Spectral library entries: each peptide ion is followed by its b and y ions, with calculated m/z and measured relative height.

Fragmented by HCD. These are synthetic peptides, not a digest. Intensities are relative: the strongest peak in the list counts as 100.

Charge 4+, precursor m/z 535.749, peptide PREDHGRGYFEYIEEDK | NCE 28
147.113: 6 [y1] / 262.140: 15 [y2] / 317.158: 7 [y5^2+] /
356.837: 3 [b9^3+] / 391.182: 5 [y3] / 398.690: 4 [y6^2+] /
405.860: 2 [b10^3+] / 448.874: 22 [b11^3+] / 498.231: 9 [b4] /
503.229: 6 [b12^3+] / 520.225: 38 [y4] / 534.752: 12 [b9^2+] /
608.286: 24 [b10^2+] / 633.309: 29 [y5] / 672.808: 100 [b11^2+] /
753.349: 3 [y12^2+] / 754.339: 52 [b12^2+] / 796.372: 13 [y6] /
810.881: 4 [b13^2+] / 875.403: 1 [b14^2+] / 925.415: 1 [y7]

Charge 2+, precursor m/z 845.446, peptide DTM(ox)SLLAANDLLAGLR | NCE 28
175.119: 3 [y1] / 345.224: 11 [y3] / 364.117: 9 [b3] /
416.262: 11 [y4] / 451.149: 17 [b4] / 529.346: 8 [y5] /
564.233: 10 [b5] / 642.430: 10 [y6] / 677.317: 10 [b6] /
748.355: 3 [b7] / 757.457: 5 [y7] / 871.500: 29 [y8] /
942.537: 61 [y9] / 1013.574: 100 [y10] / 1126.658: 89 [y11] /
1239.742: 13 [y12] / 1326.774: 17 [y13]

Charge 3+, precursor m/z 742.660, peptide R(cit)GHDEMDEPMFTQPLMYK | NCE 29
147.113: 14 [y1] / 310.176: 23 [y2] / 421.659: 10 [b7^2+] /
441.217: 14 [y3] / 486.180: 17 [b8^2+] / 534.706: 66 [b9^2+] /
596.242: 4 [b5] / 600.226: 9 [b10^2+] / 628.314: 53 [y10^2+] /
651.353: 100 [y5] / 673.761: 4 [b11^2+] / 724.284: 4 [b12^2+] /
727.283: 13 [b6] / 779.412: 20 [y6] / 842.310: 25 [b7] /
880.460: 73 [y7] / 971.352: 66 [b8] / 1027.528: 85 [y8] /
1158.569: 35 [y9] / 1199.446: 24 [b10] / 1255.621: 23 [y10]

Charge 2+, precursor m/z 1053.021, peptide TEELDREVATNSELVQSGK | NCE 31
147.113: 9 [y1] / 204.134: 31 [y2] / 291.166: 100 [y3] /
419.225: 82 [y4] / 518.293: 60 [y5] / 631.377: 34 [y6] /
737.836: 42 [b13^2+] / 759.400: 50 [y14^2+] / 760.420: 8 [y7] /
937.976: 12 [y17^2+] / 961.495: 10 [y9] / 972.463: 53 [b8] /
1043.500: 46 [b9] / 1062.543: 13 [y10] / 1133.580: 23 [y11] /
1144.548: 24 [b10] / 1258.591: 14 [b11] / 1474.666: 41 [b13] /
1686.818: 46 [b15]

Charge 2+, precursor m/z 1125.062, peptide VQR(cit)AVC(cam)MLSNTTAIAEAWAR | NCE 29
175.119: 7 [y1] / 228.134: 52 [b2] / 246.156: 29 [y2] /
385.219: 13 [b3] / 432.235: 24 [y3] / 456.257: 29 [b4] /
503.272: 37 [y4] / 632.315: 28 [y5] / 703.352: 71 [y6] /
816.436: 29 [y7] / 887.473: 19 [y8] / 988.521: 23 [y9] /
1089.569: 32 [y10] / 1203.612: 32 [y11] / 1290.644: 100 [y12] /
1403.728: 44 [y13] / 1534.768: 30 [y14] / 1694.799: 52 [y15] /
1864.904: 11 [y17]

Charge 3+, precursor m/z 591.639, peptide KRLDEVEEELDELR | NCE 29
175.119: 11 [y1] / 257.161: 5 [b4^2+] / 285.203: 2 [b2] /
288.203: 33 [y2] / 321.682: 10 [b5^2+] / 323.182: 11 [y5^2+] /
371.216: 29 [b6^2+] / 417.246: 30 [y3] / 435.738: 36 [b7^2+] /
500.259: 43 [b8^2+] / 513.314: 14 [b4] / 532.273: 100 [y4] /
564.780: 53 [b9^2+] / 621.322: 18 [b10^2+] / 642.357: 33 [b5] /
645.357: 91 [y5] / 678.836: 13 [b11^2+] / 741.425: 37 [b6] /
743.357: 8 [b12^2+] / 774.399: 69 [y6] / 799.899: 1 [b13^2+] /
822.907: 2 [y13^2+] / 870.468: 38 [b7] / 903.442: 74 [y7] /
999.511: 17 [b8] / 1032.484: 36 [y8] / 1128.553: 15 [b9]

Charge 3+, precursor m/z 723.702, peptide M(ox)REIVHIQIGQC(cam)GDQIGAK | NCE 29
147.113: 8 [y1] / 218.150: 3 [y2] / 275.171: 17 [y3] /
388.255: 4 [y4] / 391.703: 64 [b6^2+] / 448.245: 32 [b7^2+] /
512.274: 100 [b8^2+] / 516.314: 10 [y5] / 546.270: 3 [b4] /
568.816: 30 [b9^2+] / 573.782: 2 [y11^2+] / 597.327: 11 [b10^2+] /
645.339: 23 [b5] / 661.356: 13 [b11^2+] / 688.362: 10 [y7] /
694.354: 4 [y13^2+] / 741.371: 3 [b12^2+] / 782.398: 22 [b6] /
827.395: 12 [b14^2+] / 848.393: 17 [y8] / 891.425: 18 [b15^2+] /
895.482: 11 [b7] / 947.967: 4 [b16^2+] / 976.452: 11 [y9] /
1011.996: 3 [b18^2+] / 1023.540: 4 [b8] / 1033.473: 51 [y10] /
1146.557: 28 [y11] / 1274.616: 12 [y12]

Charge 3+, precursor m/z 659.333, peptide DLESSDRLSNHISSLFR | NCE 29
175.119: 6 [y1] / 229.118: 29 [b2] / 358.161: 7 [b3] /
430.243: 13 [y7^2+] / 445.193: 1 [b4] / 487.264: 2 [y8^2+] /
522.303: 7 [y4] / 530.780: 1 [y9^2+] / 609.336: 100 [y5] /
627.789: 55 [b11^2+] / 665.373: 12 [y11^2+] / 684.331: 17 [b12^2+] /
722.420: 33 [y6] / 722.886: 4 [y12^2+] / 727.847: 6 [b13^2+] /
766.402: 17 [y13^2+] / 771.363: 2 [b14^2+] / 809.918: 66 [y14^2+] /
859.478: 4 [y7] / 874.440: 80 [y15^2+] / 901.439: 2 [b16^2+] /
916.437: 2 [b8] / 973.521: 1 [y8] / 1003.469: 4 [b9] /
1117.512: 27 [b10] / 1254.571: 5 [b11]

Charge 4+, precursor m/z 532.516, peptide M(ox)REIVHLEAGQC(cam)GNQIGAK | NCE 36
147.113: 26 [y1] / 218.150: 11 [y2] / 275.171: 67 [y3] /
388.255: 35 [y4] / 391.703: 86 [b6^2+] / 424.208: 4 [y8^2+] /
433.186: 2 [b3] / 448.245: 37 [b7^2+] / 512.766: 100 [b8^2+] /
546.270: 8 [b4] / 548.284: 70 [b9^2+] / 576.795: 82 [b10^2+] /
580.603: 2 [b15^3+] / 630.357: 22 [y6] / 640.824: 37 [b11^2+] /
645.339: 44 [b5] / 687.378: 41 [y7] / 720.840: 3 [b12^2+] /
749.350: 4 [b13^2+] / 782.398: 22 [b6] / 806.372: 1 [b14^2+] /
847.409: 14 [y8] / 895.482: 5 [b7] / 1024.524: 3 [b8] /
1152.583: 1 [b10]

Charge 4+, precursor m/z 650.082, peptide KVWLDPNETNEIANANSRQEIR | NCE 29
175.119: 3 [y1] / 228.171: 4 [b2] / 288.203: 12 [y2] /
370.211: 2 [b6^2+] / 414.250: 6 [b3] / 451.744: 1 [y7^2+] /
487.262: 5 [y8^2+] / 491.753: 6 [b8^2+] / 527.334: 11 [b4] /
542.277: 2 [b9^2+] / 544.284: 18 [y9^2+] / 579.802: 100 [y10^2+] /
582.291: 1 [y15^3+] / 636.344: 70 [y11^2+] / 642.361: 36 [b5] /
652.656: 12 [y17^3+] / 663.820: 8 [b11^2+] / 685.008: 1 [b18^3+] /
690.998: 2 [y18^3+] / 700.866: 43 [y12^2+] / 728.693: 1 [y19^3+] /
739.414: 2 [b6] / 757.887: 72 [y13^2+] / 808.411: 36 [y14^2+] /
853.457: 15 [b7] / 872.932: 8 [y15^2+] / 929.954: 4 [y16^2+] /
978.480: 4 [y17^2+] / 982.499: 14 [b8] / 1083.547: 4 [b9] /
1197.590: 1 [b10] / 1326.632: 3 [b11]

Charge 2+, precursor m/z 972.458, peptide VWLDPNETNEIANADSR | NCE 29
262.151: 29 [y2] / 286.155: 100 [b2] / 377.178: 6 [y3] /
399.239: 7 [b3] / 514.266: 7 [b4] / 562.258: 14 [y5] /
633.295: 24 [y6] / 715.829: 40 [y13^2+] / 746.379: 12 [y7] /
989.465: 14 [y9] / 1090.512: 21 [y10] / 1219.555: 5 [y11] /
1333.598: 12 [y12] / 1430.651: 83 [y13] / 1545.678: 17 [y14] /
1658.762: 5 [y15]

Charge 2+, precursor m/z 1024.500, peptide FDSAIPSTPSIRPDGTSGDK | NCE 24
319.161: 2 [y3] / 350.135: 3 [b3] / 406.193: 1 [y4] /
421.172: 26 [b4] / 534.256: 31 [b5] / 564.262: 17 [y6] /
757.876: 100 [y15^2+] / 776.342: 2 [y8] / 814.418: 11 [y16^2+] /
819.388: 5 [b8] / 849.936: 2 [y17^2+] / 893.453: 59 [y18^2+] /
932.443: 3 [y9] / 951.447: 8 [b19^2+] / 1003.473: 1 [b10] /
1229.612: 16 [y12] / 1272.658: 1 [b12] / 1330.660: 1 [y13] /
1417.692: 1 [y14] / 1484.738: 12 [b14] / 1514.745: 59 [y15]

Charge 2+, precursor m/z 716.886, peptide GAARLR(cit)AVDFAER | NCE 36
129.066: 6 [b2] / 175.119: 60 [y1] / 200.103: 4 [b3] /
304.162: 4 [y2] / 356.204: 14 [b4] / 375.199: 4 [y3] /
469.288: 3 [b5] / 522.267: 100 [y4] / 626.373: 2 [b6] /
637.294: 10 [y5] / 697.410: 3 [b7] / 736.362: 10 [y6] /
796.479: 6 [b8] / 807.400: 33 [y7] / 911.506: 35 [b9] /
964.485: 3 [y8] / 1077.569: 3 [y9] / 1129.611: 3 [b11] /
1233.670: 2 [y10] / 1258.654: 4 [b12]